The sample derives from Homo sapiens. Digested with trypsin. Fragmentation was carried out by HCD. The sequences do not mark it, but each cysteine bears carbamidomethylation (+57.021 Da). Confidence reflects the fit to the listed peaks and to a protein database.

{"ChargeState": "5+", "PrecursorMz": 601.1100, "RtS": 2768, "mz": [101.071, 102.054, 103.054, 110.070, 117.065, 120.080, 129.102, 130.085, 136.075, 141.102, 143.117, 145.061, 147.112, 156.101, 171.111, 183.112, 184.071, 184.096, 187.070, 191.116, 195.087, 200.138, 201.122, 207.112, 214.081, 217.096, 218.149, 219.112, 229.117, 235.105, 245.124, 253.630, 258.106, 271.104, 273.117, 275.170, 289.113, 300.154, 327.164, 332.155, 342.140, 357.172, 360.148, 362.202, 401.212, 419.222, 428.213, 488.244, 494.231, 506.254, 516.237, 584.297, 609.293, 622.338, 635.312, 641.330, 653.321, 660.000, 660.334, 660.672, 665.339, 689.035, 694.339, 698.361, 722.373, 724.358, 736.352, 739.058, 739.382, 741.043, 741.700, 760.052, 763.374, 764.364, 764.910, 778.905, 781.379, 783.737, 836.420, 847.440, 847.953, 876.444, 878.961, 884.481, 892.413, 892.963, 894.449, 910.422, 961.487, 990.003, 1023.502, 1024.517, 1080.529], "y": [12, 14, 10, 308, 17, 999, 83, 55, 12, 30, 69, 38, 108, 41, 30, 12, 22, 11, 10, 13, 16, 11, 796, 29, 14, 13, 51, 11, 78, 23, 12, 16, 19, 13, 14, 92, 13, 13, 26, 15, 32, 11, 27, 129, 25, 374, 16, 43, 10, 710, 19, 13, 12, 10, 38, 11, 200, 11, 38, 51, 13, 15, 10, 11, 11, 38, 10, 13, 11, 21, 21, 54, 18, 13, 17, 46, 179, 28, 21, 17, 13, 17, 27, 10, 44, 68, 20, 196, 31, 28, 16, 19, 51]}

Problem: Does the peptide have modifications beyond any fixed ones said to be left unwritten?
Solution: Yes, record oxidation on M4.

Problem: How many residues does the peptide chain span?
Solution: Peptide length = 27 residues.

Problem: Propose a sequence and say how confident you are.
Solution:
* DILM[Oxidation]HRWRYPSLSLHGIEGAFSGSGAK (99%)

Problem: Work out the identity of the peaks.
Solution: Imm-E 102.054, Imm-H 110.070, int(SG-CO) 117.065, Imm-F 120.080, y1-H2O+ 129.102, y1-NH3+ 130.085, Imm-Y 136.075, int(GI-CO) 143.117, int(SG) 145.061, y1+ 147.112, int(GI) 171.111, int(EG) 187.070, int(AF-CO) 191.116, int(HG) 195.087, y2-H2O+ 200.138, a2+ 201.122, int(FS-CO) 207.112, int(FS-H2O) 217.096, y2+ 218.149, int(AF) 219.112, b2+ 229.117, int(FS) 235.105, y6++ 253.630, int(EGA) 258.106, int(GSGA) 273.117, y3+ 275.170, int(SGSG) 289.113, int(GIE) 300.154, y7++ 327.164, int(GIEG) 357.172, y4+ 362.202, y5-H2O+ 401.212, y5+ 419.222, y6-H2O+ 488.244, y6+ 506.254, y13++ 609.293, y7-H2O+ 635.312, b15+++ 641.330, y7+ 653.321, b16+++ 660.334, b16+++ isotope 660.672, y8+ 724.358, b18+++ 741.043, b19+++ 760.052, y9-H2O+ 763.374, y9+ 781.379, b20+++ 783.737, b13++ 836.420, y10-H2O+ 892.413, b14++ 892.963, y10+ 910.422, b15++ 961.487, b16++ 990.003, y11+ 1023.502, y12+ 1080.529

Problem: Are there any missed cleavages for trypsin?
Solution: The count is 2, after R6 and R8.